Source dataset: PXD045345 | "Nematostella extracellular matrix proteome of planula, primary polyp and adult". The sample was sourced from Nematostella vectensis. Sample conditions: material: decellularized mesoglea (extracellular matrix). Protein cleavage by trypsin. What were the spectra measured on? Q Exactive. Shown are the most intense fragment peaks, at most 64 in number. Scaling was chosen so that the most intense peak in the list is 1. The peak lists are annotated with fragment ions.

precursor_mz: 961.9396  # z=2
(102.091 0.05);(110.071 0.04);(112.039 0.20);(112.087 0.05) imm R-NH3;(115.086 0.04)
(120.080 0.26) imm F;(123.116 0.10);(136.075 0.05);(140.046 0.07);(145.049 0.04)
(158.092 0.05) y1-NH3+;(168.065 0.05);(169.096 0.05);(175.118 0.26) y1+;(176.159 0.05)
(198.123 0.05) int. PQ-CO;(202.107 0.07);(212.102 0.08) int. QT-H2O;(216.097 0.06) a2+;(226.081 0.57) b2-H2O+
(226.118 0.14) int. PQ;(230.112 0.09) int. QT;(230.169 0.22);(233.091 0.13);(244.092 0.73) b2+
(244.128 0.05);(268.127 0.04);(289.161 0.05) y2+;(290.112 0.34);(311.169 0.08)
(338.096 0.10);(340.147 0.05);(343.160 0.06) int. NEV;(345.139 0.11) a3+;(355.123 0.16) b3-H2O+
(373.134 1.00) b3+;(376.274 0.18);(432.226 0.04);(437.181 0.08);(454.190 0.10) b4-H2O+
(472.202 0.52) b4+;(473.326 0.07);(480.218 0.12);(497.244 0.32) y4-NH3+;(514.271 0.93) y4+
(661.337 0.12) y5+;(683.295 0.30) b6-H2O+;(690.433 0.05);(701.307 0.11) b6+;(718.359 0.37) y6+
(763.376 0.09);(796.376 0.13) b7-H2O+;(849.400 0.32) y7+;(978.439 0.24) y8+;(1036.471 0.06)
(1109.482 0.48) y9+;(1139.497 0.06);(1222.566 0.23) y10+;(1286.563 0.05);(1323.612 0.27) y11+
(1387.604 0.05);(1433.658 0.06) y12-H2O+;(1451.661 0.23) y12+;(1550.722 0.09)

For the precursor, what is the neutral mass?
Neutral mass = 2 × (m/z − 1.00728) = 1921.865 Da.

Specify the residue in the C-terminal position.
R, that is, arginine.

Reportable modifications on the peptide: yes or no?
Yes; acetylation on the N-terminus.

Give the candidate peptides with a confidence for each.
(ac)-SNEVQTLMEMGFPQNR, probability 0.99

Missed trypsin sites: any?
No missed cleavages.

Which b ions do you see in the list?
b2, b3, b4 and b6.

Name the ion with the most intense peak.
The m/z 373.134 peak is b3+, meaning the first 3 residues (SNE), charge 1+.